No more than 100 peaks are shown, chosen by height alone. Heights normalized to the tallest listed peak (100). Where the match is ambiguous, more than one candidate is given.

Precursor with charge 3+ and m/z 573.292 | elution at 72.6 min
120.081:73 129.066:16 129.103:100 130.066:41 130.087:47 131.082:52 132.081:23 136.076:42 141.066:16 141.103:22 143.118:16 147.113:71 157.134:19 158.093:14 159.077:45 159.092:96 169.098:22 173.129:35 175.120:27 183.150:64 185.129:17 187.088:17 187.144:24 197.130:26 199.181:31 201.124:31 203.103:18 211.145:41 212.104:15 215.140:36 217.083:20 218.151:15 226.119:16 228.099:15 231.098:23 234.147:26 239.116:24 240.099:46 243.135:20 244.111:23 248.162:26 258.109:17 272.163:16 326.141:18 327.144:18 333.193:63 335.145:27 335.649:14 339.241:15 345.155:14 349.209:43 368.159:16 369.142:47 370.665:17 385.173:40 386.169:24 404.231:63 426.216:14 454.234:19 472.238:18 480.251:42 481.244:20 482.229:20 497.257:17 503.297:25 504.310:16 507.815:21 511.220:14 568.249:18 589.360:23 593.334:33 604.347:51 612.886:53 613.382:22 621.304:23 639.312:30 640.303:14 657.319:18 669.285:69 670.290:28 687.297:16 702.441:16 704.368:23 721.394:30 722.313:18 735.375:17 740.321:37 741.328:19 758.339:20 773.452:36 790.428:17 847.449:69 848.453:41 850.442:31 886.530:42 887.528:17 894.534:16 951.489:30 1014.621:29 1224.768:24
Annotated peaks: 147.11 (y1+ +K), 333.19 (y2+ +W), 404.23 (y3+ +A), 503.30 (y4+ +V), 604.35 (y5+ +T), 790.43 (y6+ +W), 847.45 (y7+ +G), 169.10 (b2+ +PA), 385.17 (b4+ +TD), 687.30 (b8+), 758.34 (b9+ +A), 129.10 (y1-H2O+), 130.09 (y1-NH3+), 511.22 (b6-H2O+), 669.29 (b8-H2O+), 740.32 (b9-H2O+), 141.10 (a2+), 272.16 (int. TVA), 327.14 (int. GWT-H2O), 345.16 (int. GWT), 159.09 (W immonium), 670.29 (b8-H2O+ iso1), 741.33 (b9-H2O+ iso1), 848.45 (y7+ iso1)
First choice: PATDGSGTALGWTVAWK
Chance of being right: 99%
Mods: none; Calculated mass: 1716.8471 Da; Intensity explained: 33%; Backbone bonds with an ion: 11 of 16; Protein match: Streptavidin (P22629); Residues: 88-104; Neutral mass: 1716.854 Da; Residues whose order the peaks leave open: P1-A2, T3-D4, G5-T8

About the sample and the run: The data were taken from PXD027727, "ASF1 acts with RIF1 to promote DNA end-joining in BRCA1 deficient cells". The analysed material came from Homo sapiens. The sample: strain: HEK293T; material: cells; genotype: SFB tag knock-in at endogenous RIF1 N-terminus; treatment: bait: SFB-RIF1; extract: chromatin fraction, tandem affinity purification. Proteolytic enzyme: trypsin. Instrument: Q Exactive HF; fragmentation: HCD.